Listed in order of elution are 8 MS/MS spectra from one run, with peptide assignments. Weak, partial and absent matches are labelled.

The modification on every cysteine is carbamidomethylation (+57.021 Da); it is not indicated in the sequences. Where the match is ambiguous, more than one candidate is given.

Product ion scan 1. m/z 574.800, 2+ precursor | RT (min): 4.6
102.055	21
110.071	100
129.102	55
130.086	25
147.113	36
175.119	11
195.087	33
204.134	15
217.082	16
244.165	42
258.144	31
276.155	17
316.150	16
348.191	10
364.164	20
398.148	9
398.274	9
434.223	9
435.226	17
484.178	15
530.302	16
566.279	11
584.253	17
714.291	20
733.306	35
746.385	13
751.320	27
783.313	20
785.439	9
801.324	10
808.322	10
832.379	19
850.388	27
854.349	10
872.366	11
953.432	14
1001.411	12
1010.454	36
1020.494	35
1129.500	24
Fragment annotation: y1+ 147.113 | y2+ 204.134 | y3+ 364.164 | y6+ 751.320 | y7+ 850.388 | y9+ 1020.494 | b4+ 398.274 | b7+ 785.439 | y1-H2O+ 129.102 | y1-NH3+ 130.086 | p-NH3++ 566.279
Top hit: KGIVCNLCGK - confident
Chemical formula: C47H85N15O14S2; Intensity explained: 31%

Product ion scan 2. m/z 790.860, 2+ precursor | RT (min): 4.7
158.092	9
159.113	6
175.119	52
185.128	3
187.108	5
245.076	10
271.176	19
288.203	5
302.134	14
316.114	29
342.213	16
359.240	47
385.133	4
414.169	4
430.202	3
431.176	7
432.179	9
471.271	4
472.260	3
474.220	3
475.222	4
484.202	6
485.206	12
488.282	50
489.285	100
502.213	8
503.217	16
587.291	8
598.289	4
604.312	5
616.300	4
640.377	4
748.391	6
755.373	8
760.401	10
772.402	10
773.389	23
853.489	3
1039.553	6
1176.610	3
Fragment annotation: y1+ 175.119 | y6+ 640.377 | y9+ 853.489 | y11+ 1039.553 | y12+ 1176.610 | y1-NH3+ 158.092
Top hit: DCEHGEAAAPAPTVR - fairly confident
Chemical formula: C64H101N21O24S; Intensity explained: 14%

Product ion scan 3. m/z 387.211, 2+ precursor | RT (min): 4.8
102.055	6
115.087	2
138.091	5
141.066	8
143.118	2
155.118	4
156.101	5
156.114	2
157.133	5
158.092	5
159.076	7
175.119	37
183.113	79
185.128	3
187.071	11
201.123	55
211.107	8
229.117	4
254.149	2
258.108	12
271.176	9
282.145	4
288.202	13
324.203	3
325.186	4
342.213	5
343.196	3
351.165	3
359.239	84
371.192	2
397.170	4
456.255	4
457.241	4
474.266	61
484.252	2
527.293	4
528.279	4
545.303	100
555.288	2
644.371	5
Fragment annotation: y1+ 175.119 | y2+ 288.202 | y3+ 359.239 | y4+ 474.266 | y5+ 545.303 | y6+ 644.371 | b2+ 229.117 | y1-NH3+ 158.092 | y2-NH3+ 271.176 | y3-NH3+ 342.213 | y4-H2O+ 456.255 | y4-NH3+ 457.241 | y5-H2O+ 527.293 | y5-NH3+ 528.279 | b2-H2O+ 211.107 | b3-H2O+ 282.145 | b4-H2O+ 397.170 | a1+ 102.055 | a2+ 201.123 | AI-CO internal 157.133 | AD-CO internal 159.076 | AI internal 185.128 | AD internal 187.071 | ADA internal 258.108 | ADAI internal 371.192
Top hit: EVADAIR - confident
Chemical formula: C32H56N10O12; Intensity explained: 78%

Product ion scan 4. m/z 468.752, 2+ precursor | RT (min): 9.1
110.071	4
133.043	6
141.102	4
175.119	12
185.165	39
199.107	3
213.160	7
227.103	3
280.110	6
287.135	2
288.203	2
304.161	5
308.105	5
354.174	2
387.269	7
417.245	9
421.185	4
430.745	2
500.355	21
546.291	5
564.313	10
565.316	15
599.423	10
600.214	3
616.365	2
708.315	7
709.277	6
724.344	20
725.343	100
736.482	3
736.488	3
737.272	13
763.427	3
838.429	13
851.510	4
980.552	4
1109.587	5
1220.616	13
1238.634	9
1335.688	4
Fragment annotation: y1+ 175.119 | y2+ 304.161 | y3+ 417.245 | y4+ 564.313 | y5+ 724.344 | b2+ 213.160 | y2-NH3+ 287.135 | a2+ 185.165 | Imm-C(cam) 133.043
Top hit: VICFIER - confident
Chemical formula: C42H69N11O11S; Intensity explained: 28%

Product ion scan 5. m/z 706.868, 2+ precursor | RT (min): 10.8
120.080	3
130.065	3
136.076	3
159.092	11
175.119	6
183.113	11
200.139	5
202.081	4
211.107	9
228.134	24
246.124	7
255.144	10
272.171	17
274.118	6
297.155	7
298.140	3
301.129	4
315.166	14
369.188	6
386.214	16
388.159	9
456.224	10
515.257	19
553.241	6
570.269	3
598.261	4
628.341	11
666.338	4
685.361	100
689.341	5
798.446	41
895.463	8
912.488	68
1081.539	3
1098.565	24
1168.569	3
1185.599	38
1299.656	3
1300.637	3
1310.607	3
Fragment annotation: y1+ 175.119 | y2+ 272.171 | y3+ 386.214 | y4+ 515.257 | y5+ 628.341 | y6+ 685.361 | y7+ 798.446 | y8+ 912.488 | y9+ 1098.565 | y10+ 1185.599 | b2+ 228.134 | b3+ 315.166 | y2-NH3+ 255.144 | y3-NH3+ 369.188 | y8-NH3+ 895.463 | y9-NH3+ 1081.539 | y10-NH3+ 1168.569 | b2-NH3+ 211.107 | b3-H2O+ 297.155 | b3-NH3+ 298.140 | b5-NH3+ 598.261 | a2+ 200.139 | NS internal 202.081 | SW-CO internal 246.124 | SW internal 274.118 | WN internal 301.129 | NSW internal 388.159 | Imm-W 159.092
Top hit: LNSWNLGIENPR - confident
Chemical formula: C62H97N19O19; Intensity explained: 90%

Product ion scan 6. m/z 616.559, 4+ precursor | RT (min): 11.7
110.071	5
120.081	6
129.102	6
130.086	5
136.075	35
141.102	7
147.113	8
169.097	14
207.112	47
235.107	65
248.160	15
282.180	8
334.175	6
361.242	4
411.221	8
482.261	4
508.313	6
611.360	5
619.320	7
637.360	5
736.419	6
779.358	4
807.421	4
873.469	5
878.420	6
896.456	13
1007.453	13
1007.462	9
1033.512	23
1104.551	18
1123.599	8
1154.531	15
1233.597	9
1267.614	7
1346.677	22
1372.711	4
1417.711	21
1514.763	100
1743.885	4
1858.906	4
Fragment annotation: y5+ 611.360 | y7+ 873.469 | y9+ 1123.599 | y15+ 1743.885 | y16+ 1858.906 | Imm-H 110.071 | Imm-F 120.081
Top hit: ITSTTTDGESVTFHLFDHVTVR - tentative
Probably co-isolated: YAVPALEAHCVEFLTK (3+), giving y1+ 147.113 | b2+ 235.107 | y2+ 248.160 | b3+ 334.175 | y3+ 361.242 | y4+ 508.313 | y6+ 736.419 | y7+ 896.456 | y8+ 1033.512 | y9+ 1104.551 | y10+ 1233.597 | y11+ 1346.677 | y12+ 1417.711 | y13+ 1514.763

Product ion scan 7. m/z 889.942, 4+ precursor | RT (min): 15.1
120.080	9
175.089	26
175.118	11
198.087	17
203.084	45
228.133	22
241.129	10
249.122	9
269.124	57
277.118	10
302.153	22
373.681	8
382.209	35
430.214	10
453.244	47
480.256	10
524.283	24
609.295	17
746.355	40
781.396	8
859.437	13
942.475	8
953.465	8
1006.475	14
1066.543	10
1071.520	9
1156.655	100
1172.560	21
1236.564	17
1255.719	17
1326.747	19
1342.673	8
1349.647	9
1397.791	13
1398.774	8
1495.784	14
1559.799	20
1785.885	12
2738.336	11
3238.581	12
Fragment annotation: y1+ 175.118 | y4+ 480.256 | y5+ 609.295 | y6+ 746.355 | y6++ 373.681 | y7+ 859.437 | y8+ 1006.475 | y10+ 1236.564 | y11+ 1349.647 | y15+ 1785.885 | y23+ 2738.336 | b2+ 203.084 | b3+ 302.153 | b4+ 430.214 | b13+ 1559.799 | y8-CH4SO+ 942.475 | y9-CH4SO+ 1071.520 | y10-CH4SO+ 1172.560 | y13-CH4SO+ 1495.784 | y27-NH3+ 3238.581 | a2+ 175.089 | Imm-F 120.080
Top hit: MAVQFELEDLNLRPDPEPLLTEM(ox)IHEAAYR - fairly confident
Chemical formula: C157H246N40O50S2; Intensity explained: 46%

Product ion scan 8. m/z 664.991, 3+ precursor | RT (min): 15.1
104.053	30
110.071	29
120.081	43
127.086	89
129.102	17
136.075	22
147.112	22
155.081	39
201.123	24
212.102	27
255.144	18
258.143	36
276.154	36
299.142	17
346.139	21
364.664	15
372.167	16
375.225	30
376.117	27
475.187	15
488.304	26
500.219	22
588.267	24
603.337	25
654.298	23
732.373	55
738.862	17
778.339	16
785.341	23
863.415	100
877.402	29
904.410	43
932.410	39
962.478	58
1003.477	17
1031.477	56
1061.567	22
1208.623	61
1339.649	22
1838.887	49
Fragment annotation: y1+ 147.112 | y2+ 276.154 | y3+ 375.225 | y4+ 488.304 | y5+ 603.337 | y6+ 732.373 | y7+ 863.415 | y8+ 962.478 | y9+ 1061.567 | y10+ 1208.623 | y11+ 1339.649 | y12++ 738.862 | y16+ 1838.887 | b2+ 155.081 | b3+ 212.102 | b7+ 654.298 | b8+ 785.341 | b9+ 932.410 | b10+ 1031.477 | y1-H2O+ 129.102 | y2-H2O+ 258.143 | a2+ 127.086 | a9+ 904.410 | a10+ 1003.477 | AYH internal 372.167 | MED internal 376.117 | VMED internal 475.187 | Imm-M 104.053 | Imm-H 110.071 | Imm-F 120.081 | Imm-Y 136.075
Top hit: GPGAAYHMFVVMEDLVEK - confident
Chemical formula: C90H137N21O26S2; Intensity explained: 86%

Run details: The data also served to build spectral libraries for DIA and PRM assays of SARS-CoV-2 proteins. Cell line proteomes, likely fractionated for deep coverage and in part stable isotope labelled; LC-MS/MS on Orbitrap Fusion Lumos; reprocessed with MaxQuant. The digest was prepared with trypsin. Instrument | Orbitrap Fusion Lumos.